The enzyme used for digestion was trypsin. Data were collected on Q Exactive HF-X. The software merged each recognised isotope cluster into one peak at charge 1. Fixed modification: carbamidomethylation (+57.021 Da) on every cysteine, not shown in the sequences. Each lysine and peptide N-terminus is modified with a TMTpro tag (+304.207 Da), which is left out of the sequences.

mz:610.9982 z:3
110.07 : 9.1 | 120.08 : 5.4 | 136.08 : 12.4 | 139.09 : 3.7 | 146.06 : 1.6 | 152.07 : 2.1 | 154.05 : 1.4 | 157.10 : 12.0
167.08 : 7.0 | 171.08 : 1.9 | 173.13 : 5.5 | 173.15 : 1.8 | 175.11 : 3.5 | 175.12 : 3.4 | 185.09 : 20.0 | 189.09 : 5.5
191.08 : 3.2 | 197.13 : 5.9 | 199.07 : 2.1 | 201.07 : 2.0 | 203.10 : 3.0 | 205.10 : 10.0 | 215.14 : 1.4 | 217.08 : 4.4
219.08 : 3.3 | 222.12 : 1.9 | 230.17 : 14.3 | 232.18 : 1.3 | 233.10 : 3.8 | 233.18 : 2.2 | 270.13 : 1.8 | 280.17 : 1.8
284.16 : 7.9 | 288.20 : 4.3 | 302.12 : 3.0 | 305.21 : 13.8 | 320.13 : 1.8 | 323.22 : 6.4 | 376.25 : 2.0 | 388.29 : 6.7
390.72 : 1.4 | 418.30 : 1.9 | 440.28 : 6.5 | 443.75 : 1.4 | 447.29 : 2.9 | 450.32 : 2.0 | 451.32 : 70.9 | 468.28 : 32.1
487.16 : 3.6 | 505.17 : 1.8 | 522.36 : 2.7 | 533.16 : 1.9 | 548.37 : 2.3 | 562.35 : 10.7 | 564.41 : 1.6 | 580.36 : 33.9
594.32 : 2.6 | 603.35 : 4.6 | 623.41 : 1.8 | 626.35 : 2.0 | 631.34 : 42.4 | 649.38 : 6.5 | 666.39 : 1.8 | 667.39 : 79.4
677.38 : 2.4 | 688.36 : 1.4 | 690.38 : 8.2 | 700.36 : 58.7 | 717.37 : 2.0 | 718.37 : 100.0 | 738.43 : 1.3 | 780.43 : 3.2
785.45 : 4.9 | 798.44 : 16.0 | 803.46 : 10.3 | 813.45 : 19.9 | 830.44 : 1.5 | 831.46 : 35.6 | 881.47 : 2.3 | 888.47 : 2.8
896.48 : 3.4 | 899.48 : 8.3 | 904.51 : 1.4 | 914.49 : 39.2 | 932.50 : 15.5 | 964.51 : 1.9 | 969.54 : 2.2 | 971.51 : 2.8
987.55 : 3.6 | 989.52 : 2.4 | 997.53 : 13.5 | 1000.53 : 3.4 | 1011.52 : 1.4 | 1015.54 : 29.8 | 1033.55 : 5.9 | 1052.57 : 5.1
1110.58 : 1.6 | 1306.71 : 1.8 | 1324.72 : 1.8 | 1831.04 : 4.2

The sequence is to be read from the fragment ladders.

The neutral mass of the precursor (m/z 610.9982, 3+) is 1829.973 Da.

In the y series, reading runs from the C-terminus and begins at water plus a proton (19.018):
y1 451.32: +432.30 = K(+304.21)
y2 580.36: +129.04 = E
y3 667.39: +87.03 = S
y4 798.44: +131.05 = M
y5 899.48: +101.04 = T
y6 1000.53: +101.05 = T
Subtract the last y ion from the whole peptide (MH+): 830.45 = a gap of unknown composition

Stepping through the b ions from the N-terminus, beginning from a proton (1.007):
b1 468.28: +467.27 = Y with the terminal +304.21
b2 631.34: +163.06 = Y
b3 718.37: +87.03 = S
b4 831.46: +113.09 = L/I
b5 932.50: +101.04 = T
b6 1033.55: +101.05 = T

The sequence assigned to this spectrum is YYSLTTMSEK, and its computed mass is 1829.973 Da. Caveat: nothing in these steps tells L from I.

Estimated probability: 0.99
Fragment assignments:
- 451.32: y1
- 580.36: y2
- 667.39: y3
- 798.44: y4
- 899.48: y5
- 1000.53: y6
- 468.28: b1
- 631.34: b2
- 718.37: b3
- 831.46: b4
- 932.50: b5
- 1033.55: b6
- 562.35: y2-H2O
- 649.38: y3-H2O
- 780.43: y4-H2O
- 390.72: y4-H2O(2+)
- 881.47: y5-H2O
- 700.36: b3-H2O
- 813.45: b4-H2O
- 914.49: b5-H2O
- 1015.54: b6-H2O
- 440.28: a1
- 603.35: a2
- 690.38: a3
- 803.46: a4
- 904.51: a5
- 175.11: internal TT-CO
- 185.09: internal TT-H2O
- 189.09: internal SE-CO
- 191.08: internal MS-CO
- 197.13: internal LT-H2O
- 199.07: internal SE-H2O
- 201.07: internal MS-H2O
- 203.10: internal TT
- 205.10: internal TM-CO
- 215.14: internal LT
- 217.08: internal SE
- 219.08: internal MS
- 233.10: internal TM
- 302.12: internal TMS-H2O
- 320.13: internal TMS
- 136.08: imm. Y
- 305.21: intact tag